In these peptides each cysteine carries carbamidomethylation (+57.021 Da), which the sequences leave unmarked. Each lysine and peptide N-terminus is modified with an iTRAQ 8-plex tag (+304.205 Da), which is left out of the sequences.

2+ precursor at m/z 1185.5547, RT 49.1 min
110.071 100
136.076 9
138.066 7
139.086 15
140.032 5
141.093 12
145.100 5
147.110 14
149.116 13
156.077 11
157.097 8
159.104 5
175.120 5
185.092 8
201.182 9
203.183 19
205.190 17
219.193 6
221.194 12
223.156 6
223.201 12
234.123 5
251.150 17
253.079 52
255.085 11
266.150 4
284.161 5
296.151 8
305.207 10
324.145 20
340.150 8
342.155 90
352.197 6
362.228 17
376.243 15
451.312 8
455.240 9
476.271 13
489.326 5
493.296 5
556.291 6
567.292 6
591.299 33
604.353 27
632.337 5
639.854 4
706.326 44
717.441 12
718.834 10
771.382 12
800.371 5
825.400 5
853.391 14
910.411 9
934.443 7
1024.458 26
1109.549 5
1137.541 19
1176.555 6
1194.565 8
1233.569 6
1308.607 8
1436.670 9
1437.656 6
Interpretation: GNDDFGNLGNQYGGTTLHW 99%
Modified residues: only the fixed ones
Chemical formula: C97[13C]7H148N29[15N]O34
Monoisotopic mass: 2369.0979 Da
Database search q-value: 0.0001
Measured neutral mass: 2369.095 Da
Specificity: one end was not made by the enzyme
Stretches of unproven order: G13-T15, H18-W19
Fragment ions:
110.071 100 imm. H
136.076 9 imm. Y
138.066 7 ?
139.086 15 ?
140.032 5 ?
141.093 12 ?
145.100 5 ?
147.110 14 ?
149.116 13 ?
156.077 11 ?
157.097 8 ?
159.104 5 ?
175.120 5 ?
185.092 8 ?
201.182 9 ?
203.183 19 ?
205.190 17 ?
219.193 6 ?
221.194 12 ?
223.156 6 int(LH-CO)
223.201 12 ?
234.123 5 ?
251.150 17 int(LH)
253.079 52 ?
255.085 11 ?
266.150 4 ?
284.161 5 ?
296.151 8 ?
305.207 10 ?
324.145 20 y2-H2O
340.150 8 ?
342.155 90 y2
352.197 6 int(TLH)
362.228 17 b1
376.243 15 ?
451.312 8 ?
455.240 9 y3
476.271 13 b2
489.326 5 ?
493.296 5 ?
556.291 6 y4
567.292 6 ?
591.299 33 b3
604.353 27 ?
632.337 5 ?
639.854 4 ?
706.326 44 b4
717.441 12 ?
718.834 10 ?
771.382 12 y7
800.371 5 ?
825.400 5 a5
853.391 14 b5
910.411 9 b6
934.443 7 y8
1024.458 26 b7
1109.549 5 a8
1137.541 19 b8
1176.555 6 y10
1194.565 8 b9
1233.569 6 y11
1308.607 8 b10
1436.670 9 b11
1437.656 6 ?

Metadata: Sample organism: Penaeus vannamei. Conditions of this sample: material: hepatopancreas; treatment: white spot syndrome virus infection; time: 12 h post infection. The protease used was trypsin. Measurements were performed with Q Exactive HF as the instrument.